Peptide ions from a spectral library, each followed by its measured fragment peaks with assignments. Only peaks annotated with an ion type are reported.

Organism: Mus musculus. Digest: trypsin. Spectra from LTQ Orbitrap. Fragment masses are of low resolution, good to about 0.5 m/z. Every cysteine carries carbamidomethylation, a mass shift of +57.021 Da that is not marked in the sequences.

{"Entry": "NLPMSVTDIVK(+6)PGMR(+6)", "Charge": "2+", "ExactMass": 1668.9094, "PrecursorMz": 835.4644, "peakList": {"466.3": [19.1, "y4+"], "600.5": [15.2, "y5+"], "607.8": [4.5, "y11++"], "624.1": [2.4, "b6-H2O+"], "699.4": [7.7, "y6+"], "700.3": [2.7, "y6+ 13C"], "721.9": [100.0, "y13++"], "743.2": [3.9, "b7+"], "812.5": [12.8, "y7+"], "813.5": [7.3, "y7+ 13C"], "927.6": [2.5, "y8+"], "1028.4": [13.1, "y9+"], "1127.5": [4.1, "y10+"], "1214.7": [2.7, "y11+"], "1442.6": [11.9, "y13+"], "1443.5": [2.6, "y13+ 13C"]}}
Confidence: 0.99

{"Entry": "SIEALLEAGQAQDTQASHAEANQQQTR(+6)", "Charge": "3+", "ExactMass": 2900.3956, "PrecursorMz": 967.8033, "peakList": {"638.6": [3.8, "y11++"], "674.1": [4.1, "y12++"], "738.3": [13.5, "y13++ or b7-H2O+"], "788.4": [3.4, "y14++"], "827.5": [8.3, "b8+"], "851.4": [4.9, "y7+"], "884.5": [3.2, "b9+"], "910.2": [13.8, "y16++"], "945.9": [25.3, "y17++"], "1009.6": [14.3, "y18++"], "1026.4": [10.5, "b20++"], "1038.3": [100.0, "y19++"], "1061.7": [6.8, "b21++"], "1073.5": [18.0, "y20++"], "1138.3": [23.5, "y21++"], "1194.7": [8.1, "y22++"], "1251.5": [9.4, "y23++"]}}
Confidence: 0.99